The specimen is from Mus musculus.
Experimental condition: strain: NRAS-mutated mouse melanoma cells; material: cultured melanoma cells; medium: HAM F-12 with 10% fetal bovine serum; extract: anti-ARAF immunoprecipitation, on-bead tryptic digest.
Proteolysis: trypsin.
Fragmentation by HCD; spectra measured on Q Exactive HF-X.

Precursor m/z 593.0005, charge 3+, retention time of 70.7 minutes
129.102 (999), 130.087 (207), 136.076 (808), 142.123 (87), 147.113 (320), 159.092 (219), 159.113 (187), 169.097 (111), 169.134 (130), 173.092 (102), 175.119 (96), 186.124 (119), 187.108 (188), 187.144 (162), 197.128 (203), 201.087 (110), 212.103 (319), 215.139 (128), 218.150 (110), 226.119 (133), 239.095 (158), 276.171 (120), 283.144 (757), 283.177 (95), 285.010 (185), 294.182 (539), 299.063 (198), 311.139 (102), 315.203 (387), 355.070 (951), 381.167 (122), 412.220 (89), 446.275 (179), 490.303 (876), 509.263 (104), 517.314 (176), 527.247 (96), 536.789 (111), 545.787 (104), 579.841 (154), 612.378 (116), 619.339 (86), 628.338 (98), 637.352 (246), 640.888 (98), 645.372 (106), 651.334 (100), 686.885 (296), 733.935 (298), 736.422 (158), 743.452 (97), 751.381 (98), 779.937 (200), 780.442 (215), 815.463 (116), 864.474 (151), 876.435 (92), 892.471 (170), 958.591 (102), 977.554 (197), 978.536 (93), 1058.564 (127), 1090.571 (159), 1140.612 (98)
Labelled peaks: y1-18 (129.10) | y1-17 (130.09) | imm Y (136.08) | y1 (147.11) | imm W (159.09) | y3(2+) (197.13) | y2-18 (276.17) | a2 (283.14) | y2 (294.18) | b2 (311.14) | internal-WGH (381.17) | y4 (490.30) | internal-WGHK (509.26) | y10(2+) (612.38) | y11(2+) (640.89) | y12(2+) (733.94) | y13(2+) (815.46) | y8 (958.59)
Candidate: FYWGHKEILIPVFK
Est. probability: 0.99
PTMs: none; Monoisotopic mass: 1775.9763 Da; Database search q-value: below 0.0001; Protein match: ATP-citrate synthase (Acly, Q91V92); Species: Mus musculus; Neutral mass: 1775.980 Da